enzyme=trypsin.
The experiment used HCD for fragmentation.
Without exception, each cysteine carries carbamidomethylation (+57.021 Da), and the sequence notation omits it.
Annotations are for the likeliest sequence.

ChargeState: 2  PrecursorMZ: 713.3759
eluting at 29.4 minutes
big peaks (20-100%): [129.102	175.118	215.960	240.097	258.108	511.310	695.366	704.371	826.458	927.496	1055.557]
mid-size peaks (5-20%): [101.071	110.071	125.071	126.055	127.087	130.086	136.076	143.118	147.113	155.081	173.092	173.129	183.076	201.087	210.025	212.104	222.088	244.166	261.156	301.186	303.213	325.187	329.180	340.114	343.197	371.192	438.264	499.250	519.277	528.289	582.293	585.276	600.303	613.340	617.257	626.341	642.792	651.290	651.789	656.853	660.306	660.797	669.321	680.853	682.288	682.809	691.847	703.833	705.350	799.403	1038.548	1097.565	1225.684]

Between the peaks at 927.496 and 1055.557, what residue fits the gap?
Spacing 128.061 -> glutamine (Q), residue mass 128.059.

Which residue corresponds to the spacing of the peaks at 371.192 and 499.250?
The distance between the peaks is 128.058, which fits the residue mass of glutamine (Q), 128.059.

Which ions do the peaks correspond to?
101.071 is imm(Q) | 110.071 is imm(H) | 129.102 is y1-H2O | 130.086 is y1-NH3 | 147.113 is y1 | 173.092 is a2 | 183.076 is b2-H2O | 201.087 is b2 | 240.097 is b3-H2O | 258.108 is b3 | 303.213 is y2 | 343.197 is a4 | 371.192 is b4 | 499.250 is b5 | 511.310 is y4 | 519.277 is y9-H2O²⁺ | 528.289 is y9²⁺ | 582.293 is b6-H2O | 600.303 is b6 | 613.340 is y11²⁺ | 626.341 is y5 | 656.853 is y12²⁺ | 695.366 is b7-H2O | 704.371 is parent-H2O²⁺ | 826.458 is y7 | 927.496 is y8 | 1038.548 is y9-NH3 | 1055.557 is y9 | 1225.684 is y11

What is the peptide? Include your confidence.
  (+42.01)-ASGLQTLSDAHRK, 90%

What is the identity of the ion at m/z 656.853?
mz=656.853; ion=y12²⁺; description=the last 12 residues (SGLQTLSDAHRK), charge 2+

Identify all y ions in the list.
y1, y2, y4, y5, y7, y8, y9, y11 and y12.